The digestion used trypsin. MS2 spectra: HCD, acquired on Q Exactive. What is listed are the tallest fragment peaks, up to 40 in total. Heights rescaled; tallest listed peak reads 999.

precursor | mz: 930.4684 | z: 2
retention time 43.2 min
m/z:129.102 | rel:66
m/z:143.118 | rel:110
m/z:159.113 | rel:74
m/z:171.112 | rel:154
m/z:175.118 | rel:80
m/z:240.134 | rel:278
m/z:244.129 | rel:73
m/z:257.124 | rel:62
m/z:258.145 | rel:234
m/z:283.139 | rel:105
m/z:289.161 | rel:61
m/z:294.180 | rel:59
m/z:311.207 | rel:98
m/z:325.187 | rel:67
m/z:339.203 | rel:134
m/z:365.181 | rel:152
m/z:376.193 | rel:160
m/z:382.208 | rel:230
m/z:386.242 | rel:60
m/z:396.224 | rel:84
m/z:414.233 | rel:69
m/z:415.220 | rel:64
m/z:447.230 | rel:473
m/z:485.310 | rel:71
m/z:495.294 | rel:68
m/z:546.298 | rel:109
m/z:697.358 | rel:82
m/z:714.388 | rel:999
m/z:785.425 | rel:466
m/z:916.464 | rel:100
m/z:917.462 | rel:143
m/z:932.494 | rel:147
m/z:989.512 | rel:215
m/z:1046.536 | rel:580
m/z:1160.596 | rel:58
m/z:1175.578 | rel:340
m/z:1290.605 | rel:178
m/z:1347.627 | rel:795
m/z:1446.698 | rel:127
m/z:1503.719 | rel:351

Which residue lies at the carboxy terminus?
Arginine, R.

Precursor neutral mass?
Subtract 1.00728 from the m/z and multiply the result by 2: 1858.922 Da.

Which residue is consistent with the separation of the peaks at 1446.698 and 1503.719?
Gap 57.021: glycine (G), residue mass 57.021.

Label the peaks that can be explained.
* 175.118 = y1 +R
* 289.161 = y2 +N
* 376.193 = y3 +S
* 447.230 = y4 +A
* 546.298 = y5 +V
* 714.388 = y7 +PA
* 785.425 = y8 +A
* 932.494 = y9 +F
* 989.512 = y10 +G
* 1046.536 = y11 +G
* 1175.578 = y12 +E
* 1290.605 = y13 +D
* 1347.627 = y14 +G
* 1446.698 = y15 +V
* 1503.719 = y16 +G
* 171.112 = b2 +GL
* 258.145 = b3 +S
* 414.233 = b5 +VG
* 697.358 = y7-17
* 240.134 = b3-18
* 339.203 = b4-18
* 396.224 = b5-18
* 495.294 = b6-18
* 143.118 = a2
* 386.242 = a5
* 244.129 = int SVG

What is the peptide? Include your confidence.
- GLSVGVGDEGGFAPAVASNR (0.99)

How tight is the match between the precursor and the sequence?
Theoretical m/z 930.4659; mass error +2.6 ppm.

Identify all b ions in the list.
b2, b3 and b5.